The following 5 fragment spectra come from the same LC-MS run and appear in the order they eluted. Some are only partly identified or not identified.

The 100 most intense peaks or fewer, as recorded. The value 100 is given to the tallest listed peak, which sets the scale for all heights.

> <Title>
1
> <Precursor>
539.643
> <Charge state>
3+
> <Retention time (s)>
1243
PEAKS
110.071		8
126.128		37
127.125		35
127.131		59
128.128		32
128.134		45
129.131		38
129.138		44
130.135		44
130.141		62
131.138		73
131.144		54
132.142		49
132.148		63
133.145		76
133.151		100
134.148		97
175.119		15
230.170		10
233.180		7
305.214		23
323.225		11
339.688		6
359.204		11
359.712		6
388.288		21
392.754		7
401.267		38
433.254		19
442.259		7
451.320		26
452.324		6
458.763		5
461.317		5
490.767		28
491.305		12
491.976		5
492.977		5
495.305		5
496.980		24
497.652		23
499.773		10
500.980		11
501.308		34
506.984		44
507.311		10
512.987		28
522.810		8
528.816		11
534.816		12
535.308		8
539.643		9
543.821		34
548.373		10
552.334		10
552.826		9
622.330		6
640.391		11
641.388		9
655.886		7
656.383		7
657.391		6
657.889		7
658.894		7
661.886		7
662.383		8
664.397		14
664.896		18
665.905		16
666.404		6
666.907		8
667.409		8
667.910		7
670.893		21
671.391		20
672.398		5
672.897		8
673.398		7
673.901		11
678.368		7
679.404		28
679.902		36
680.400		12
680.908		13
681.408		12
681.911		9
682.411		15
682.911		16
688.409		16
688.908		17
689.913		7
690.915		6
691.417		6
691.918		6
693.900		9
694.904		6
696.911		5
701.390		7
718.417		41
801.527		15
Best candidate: (tmtpro)-RTSS(ph)PPRK(tmtpro), tentative; (tmtpro)-RT(ph)SSPPRK(tmtpro), speculative; (tmtpro)-RTS(ph)SPPRK(tmtpro), speculative
Marked peaks (top candidate): 126.128 [reporter], 127.125 [reporter], 127.131 [reporter], 128.128 [reporter], 128.134 [reporter], 129.131 [reporter], 129.138 [reporter], 130.135 [reporter], 130.141 [reporter], 131.138 [reporter], 131.144 [reporter], 132.142 [reporter], 132.148 [reporter], 133.145 [reporter], 133.151 [reporter], 134.148 [reporter], 305.214 [cleaved tag], 359.712 [b4-98^2], 392.754 [y4-17^2], 401.267 [y4^2], 451.320 [y1], 452.324 [y1 M+1], 461.317 [b1], 506.984 [p-98^3], 534.816 [b7-98^2], 539.643 [p^3], 718.417 [b4-98], 801.527 [y4]

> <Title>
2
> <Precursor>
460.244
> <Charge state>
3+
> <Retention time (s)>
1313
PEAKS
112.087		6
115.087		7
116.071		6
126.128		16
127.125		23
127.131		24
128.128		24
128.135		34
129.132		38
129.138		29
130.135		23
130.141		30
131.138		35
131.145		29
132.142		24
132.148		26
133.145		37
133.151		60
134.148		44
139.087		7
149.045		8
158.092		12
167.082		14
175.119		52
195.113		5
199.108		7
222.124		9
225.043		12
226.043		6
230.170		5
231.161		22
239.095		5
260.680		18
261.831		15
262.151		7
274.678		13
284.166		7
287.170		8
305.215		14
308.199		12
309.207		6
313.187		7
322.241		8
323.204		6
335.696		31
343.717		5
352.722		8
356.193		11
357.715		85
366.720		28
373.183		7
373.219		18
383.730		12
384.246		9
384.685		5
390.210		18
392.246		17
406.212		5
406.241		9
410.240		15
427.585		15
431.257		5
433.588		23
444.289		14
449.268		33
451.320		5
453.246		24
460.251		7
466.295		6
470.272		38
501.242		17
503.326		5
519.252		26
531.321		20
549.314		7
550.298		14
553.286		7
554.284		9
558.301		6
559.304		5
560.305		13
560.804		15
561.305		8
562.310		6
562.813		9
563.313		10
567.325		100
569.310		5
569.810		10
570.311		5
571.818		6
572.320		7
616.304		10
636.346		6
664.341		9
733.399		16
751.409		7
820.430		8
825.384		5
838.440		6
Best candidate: (tmtpro)-RSPS(ph)PPPTR, firm
Order not fixed by the main ion series: P7-T8
Marked peaks: 112.087 [Imm-R-17], 126.128 [reporter], 127.125 [reporter], 127.131 [reporter], 128.128 [reporter], 128.135 [reporter], 129.132 [reporter], 129.138 [reporter], 130.135 [reporter], 130.141 [reporter], 131.138 [reporter], 131.145 [reporter], 132.142 [reporter], 132.148 [reporter], 133.145 [reporter], 133.151 [reporter], 134.148 [reporter], 158.092 [y1-17], 175.119 [y1], 195.113 [int(PP)], 199.108 [int(PT)], 231.161 [b1^2], 274.678 [b2^2], 284.166 [y5^2], 305.215 [cleaved tag], 323.204 [b3^2], 356.193 [y3-17], 357.715 [b4-98^2], 373.219 [y3], 406.241 [b5-98^2], 427.585 [p-98^3], 453.246 [y4-17], 470.272 [y4], 531.321 [b2-17], 549.314 [y5-18], 550.298 [y5-17], 567.325 [y5], 636.346 [y6-98], 733.399 [y7-98], 820.430 [y8-98]

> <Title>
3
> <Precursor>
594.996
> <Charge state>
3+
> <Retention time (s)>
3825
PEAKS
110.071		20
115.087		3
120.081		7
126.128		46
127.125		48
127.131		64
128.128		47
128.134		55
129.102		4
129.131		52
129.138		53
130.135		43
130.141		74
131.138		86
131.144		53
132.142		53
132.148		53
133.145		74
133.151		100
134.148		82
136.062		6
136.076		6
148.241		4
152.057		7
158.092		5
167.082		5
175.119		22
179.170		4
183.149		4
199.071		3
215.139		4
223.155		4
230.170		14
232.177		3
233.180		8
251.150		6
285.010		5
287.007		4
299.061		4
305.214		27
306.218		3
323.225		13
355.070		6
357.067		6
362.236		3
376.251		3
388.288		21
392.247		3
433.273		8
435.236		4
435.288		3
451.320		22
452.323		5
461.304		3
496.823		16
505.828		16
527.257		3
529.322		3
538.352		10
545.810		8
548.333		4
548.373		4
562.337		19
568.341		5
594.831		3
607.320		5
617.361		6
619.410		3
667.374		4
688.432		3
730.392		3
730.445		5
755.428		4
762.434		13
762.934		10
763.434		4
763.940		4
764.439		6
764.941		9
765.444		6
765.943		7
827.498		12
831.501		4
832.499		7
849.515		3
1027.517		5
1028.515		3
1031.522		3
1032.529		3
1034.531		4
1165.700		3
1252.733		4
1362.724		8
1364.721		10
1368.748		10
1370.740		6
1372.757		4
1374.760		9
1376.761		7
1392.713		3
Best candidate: (tmtpro)-QSFTQS(ph)LK(tmtpro)R, good; (tmtpro)-QSFT(ph)QSLK(tmtpro)R, speculative
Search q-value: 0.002
Order not fixed by the main ion series: S2-F3, T4-K8
Marked peaks (top candidate): 120.081 [Imm-F], 126.128 [reporter], 127.125 [reporter], 127.131 [reporter], 128.128 [reporter], 128.134 [reporter], 129.131 [reporter], 129.138 [reporter], 130.135 [reporter], 130.141 [reporter], 131.138 [reporter], 131.144 [reporter], 132.142 [reporter], 132.148 [reporter], 133.145 [reporter], 133.151 [reporter], 134.148 [reporter], 158.092 [y1-17], 175.119 [y1], 305.214 [cleaved tag], 306.218 [cleaved tag M+1], 433.273 [b1], 562.337 [p-98^3], 667.374 [b3], 1165.700 [y7-98], 1252.733 [y8-98]

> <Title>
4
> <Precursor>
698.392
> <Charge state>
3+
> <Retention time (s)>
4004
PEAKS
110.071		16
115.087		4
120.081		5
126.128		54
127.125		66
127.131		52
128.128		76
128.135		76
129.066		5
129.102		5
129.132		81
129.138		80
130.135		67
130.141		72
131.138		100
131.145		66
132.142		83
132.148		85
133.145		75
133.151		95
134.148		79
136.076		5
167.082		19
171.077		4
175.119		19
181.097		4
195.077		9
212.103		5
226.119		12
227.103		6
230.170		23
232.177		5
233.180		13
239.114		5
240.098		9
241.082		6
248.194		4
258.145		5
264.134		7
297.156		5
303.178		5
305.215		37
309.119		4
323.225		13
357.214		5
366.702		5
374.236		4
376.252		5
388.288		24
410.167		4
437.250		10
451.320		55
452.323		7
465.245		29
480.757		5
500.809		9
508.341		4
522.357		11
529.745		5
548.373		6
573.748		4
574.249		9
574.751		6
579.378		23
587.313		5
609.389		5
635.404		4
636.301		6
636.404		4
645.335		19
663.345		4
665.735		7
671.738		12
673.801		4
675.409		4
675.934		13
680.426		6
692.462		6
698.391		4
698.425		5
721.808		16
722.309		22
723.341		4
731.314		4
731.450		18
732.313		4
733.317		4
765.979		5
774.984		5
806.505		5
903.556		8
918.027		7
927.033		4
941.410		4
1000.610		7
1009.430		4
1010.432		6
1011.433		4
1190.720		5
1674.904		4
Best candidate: (tmtpro)-C(cam)PT(ph)PEIQK(tmtpro)K(tmtpro), fair; (tmtpro)-C(cam)PT(ph)PEIK(tmtpro)QK(tmtpro), speculative
Marked peaks (top candidate): 126.128 [reporter], 127.125 [reporter], 127.131 [reporter], 128.128 [reporter], 128.135 [reporter], 129.132 [reporter], 129.138 [reporter], 130.135 [reporter], 130.141 [reporter], 131.138 [reporter], 131.145 [reporter], 132.142 [reporter], 132.148 [reporter], 133.145 [reporter], 133.151 [reporter], 134.148 [reporter], 305.215 [cleaved tag], 437.250 [a1], 451.320 [y1], 452.323 [y1 M+1], 465.245 [b1], 645.335 [b3-98], 665.735 [p-98^3], 675.934 [y6^2], 698.391 [p^3], 765.979 [y8-98^2]

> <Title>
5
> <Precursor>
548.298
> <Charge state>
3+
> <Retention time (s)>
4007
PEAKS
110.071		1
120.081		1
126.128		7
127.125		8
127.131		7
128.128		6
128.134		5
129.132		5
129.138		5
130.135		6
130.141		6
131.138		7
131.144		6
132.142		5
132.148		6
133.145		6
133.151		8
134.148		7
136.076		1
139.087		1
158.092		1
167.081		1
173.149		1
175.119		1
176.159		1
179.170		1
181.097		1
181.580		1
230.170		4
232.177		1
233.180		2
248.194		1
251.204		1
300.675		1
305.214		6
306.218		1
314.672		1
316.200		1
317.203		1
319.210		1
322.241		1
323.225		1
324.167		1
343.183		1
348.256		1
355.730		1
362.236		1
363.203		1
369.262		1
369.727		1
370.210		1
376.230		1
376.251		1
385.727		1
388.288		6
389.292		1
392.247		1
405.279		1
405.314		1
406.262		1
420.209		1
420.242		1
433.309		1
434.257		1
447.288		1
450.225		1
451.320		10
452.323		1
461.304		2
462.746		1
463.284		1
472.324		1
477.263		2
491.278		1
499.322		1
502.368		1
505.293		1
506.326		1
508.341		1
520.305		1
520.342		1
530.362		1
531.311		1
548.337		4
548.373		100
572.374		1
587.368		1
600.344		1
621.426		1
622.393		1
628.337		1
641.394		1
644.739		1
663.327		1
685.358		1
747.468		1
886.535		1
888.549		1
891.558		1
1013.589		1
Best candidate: (tmtpro)-EGHGLGS(ph)LGK(tmtpro), firm
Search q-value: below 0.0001
Order not fixed by the main ion series: L5-S7
Marked peaks: 110.071 [Imm-H], 126.128 [reporter], 127.125 [reporter], 127.131 [reporter], 128.128 [reporter], 128.134 [reporter], 129.132 [reporter], 129.138 [reporter], 130.135 [reporter], 130.141 [reporter], 131.138 [reporter], 131.144 [reporter], 132.142 [reporter], 132.148 [reporter], 133.145 [reporter], 133.151 [reporter], 134.148 [reporter], 305.214 [cleaved tag], 306.218 [cleaved tag M+1], 314.672 [b3^2], 343.183 [b4^2], 406.262 [a1], 433.309 [y1-18], 434.257 [b1], 451.320 [y1], 452.323 [y1 M+1], 462.746 [b7-98^2], 463.284 [a2], 491.278 [b2], 508.341 [y2], 600.344 [a3], 621.426 [y3], 628.337 [b3], 685.358 [b4], 747.468 [y5-98]

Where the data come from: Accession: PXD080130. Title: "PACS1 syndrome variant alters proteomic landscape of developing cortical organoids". Sample organism: Homo sapiens. Sample details: material: cortical organoids. The digest was prepared with trypsin. MS/MS on Orbitrap Fusion Lumos, fragmentation by HCD.